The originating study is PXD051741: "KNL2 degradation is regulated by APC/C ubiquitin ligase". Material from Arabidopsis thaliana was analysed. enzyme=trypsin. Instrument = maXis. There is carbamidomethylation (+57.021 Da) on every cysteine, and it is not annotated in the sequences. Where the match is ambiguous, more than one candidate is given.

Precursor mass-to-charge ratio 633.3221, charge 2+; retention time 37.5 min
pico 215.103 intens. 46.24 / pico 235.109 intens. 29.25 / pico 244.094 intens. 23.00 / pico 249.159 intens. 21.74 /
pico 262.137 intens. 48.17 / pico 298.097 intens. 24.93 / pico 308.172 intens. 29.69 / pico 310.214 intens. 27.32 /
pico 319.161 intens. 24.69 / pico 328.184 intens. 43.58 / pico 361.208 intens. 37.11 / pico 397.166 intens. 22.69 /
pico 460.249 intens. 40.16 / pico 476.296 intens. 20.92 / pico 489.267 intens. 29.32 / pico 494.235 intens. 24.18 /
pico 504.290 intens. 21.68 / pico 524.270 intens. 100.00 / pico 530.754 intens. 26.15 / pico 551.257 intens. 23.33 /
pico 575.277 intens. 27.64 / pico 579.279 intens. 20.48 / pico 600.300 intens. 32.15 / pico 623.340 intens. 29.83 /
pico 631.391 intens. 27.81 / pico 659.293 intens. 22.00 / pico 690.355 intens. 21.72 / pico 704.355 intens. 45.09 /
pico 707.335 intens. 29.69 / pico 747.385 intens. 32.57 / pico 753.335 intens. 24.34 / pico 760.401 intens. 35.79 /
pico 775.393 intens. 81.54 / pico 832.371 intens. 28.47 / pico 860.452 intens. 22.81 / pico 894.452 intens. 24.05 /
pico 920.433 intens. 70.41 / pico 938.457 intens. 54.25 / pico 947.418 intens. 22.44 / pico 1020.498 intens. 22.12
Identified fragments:
319.161 y3 +DGK
489.267 y5 +GI
704.355 y7 +SQ
775.393 y8 +A
938.457 y9 +Y
215.103 b2 +DV
328.184 b3 +L
600.300 y6-17
Best hit: DVLYASQGIDGK
Chance of being right: 99%
Not ruled out: none in contention
Calculated monoisotopic mass: 1264.6299 Da; Error: -0.2 ppm; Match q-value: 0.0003; Precursor neutral mass: 1264.630 Da; Residues the ladder does not order: D1-V2, S6-Q7, G8-I9, D10-K12